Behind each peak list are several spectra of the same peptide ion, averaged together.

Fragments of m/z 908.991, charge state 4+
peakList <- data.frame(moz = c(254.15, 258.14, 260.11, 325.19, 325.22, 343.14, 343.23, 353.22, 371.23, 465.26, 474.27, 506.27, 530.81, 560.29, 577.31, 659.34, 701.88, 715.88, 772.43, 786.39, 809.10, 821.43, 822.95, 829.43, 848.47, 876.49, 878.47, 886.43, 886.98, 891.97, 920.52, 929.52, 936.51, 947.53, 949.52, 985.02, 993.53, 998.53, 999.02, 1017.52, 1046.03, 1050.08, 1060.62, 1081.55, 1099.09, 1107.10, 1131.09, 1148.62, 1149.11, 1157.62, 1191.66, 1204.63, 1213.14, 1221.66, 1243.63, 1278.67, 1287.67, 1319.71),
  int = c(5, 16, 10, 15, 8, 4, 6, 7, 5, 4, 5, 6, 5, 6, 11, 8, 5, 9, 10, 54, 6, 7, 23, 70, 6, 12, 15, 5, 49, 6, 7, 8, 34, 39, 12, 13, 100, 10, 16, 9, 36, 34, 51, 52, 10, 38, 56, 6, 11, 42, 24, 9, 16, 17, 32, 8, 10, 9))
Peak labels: y4 560.29, y11++ 659.34, y12++ +L 715.88, y13++ +L 772.43, y14++ +T 822.95, y15++ +Q 886.98, y16++ +V 936.51, y17++ +N 993.53, y18++ +I 1050.08, y19++ +N 1107.10, y20++ +T 1157.62, y21++ +Q 1221.66, b3 +VGT 258.14, b4 +L 371.23, b9 876.49, b10 +A 947.53, b10++ 474.27, b11 +L 1060.62, b11++ 530.81, b12 +M 1191.66, b13 +Q 1319.71, y7-NH3 886.43, y8-H2O 998.53, y15-NH3++ 878.47, y17-NH3++ 985.02, y20-H2O++ 1148.62, y20-NH3++ 1149.11, y21-NH3++ 1213.14, y22-NH3++ 1278.67, b4-H2O 353.22, b10-H2O 929.52, b10-H2O++ 465.26, b14-H2O++ 701.88, a4 343.23, int. MQ 260.11, int. PSHLA 506.27, int. PSHLAA 577.31
What it could be:
1) VGTLPSHLAALMQTNINVQTLLTEAILTENRDR, almost certain, 99%
Formula: C156H266N46O51S; Matched intensity: 61%; Source protein: Alpha-galactosidase (melA, P06720); Location: 378-410; Taxon: Escherichia coli; Residues whose order the peaks leave open: V1-T3, P5-A9, T23-E29, N30-R33

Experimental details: The sample was obtained from Escherichia coli. Frag. method: HCD.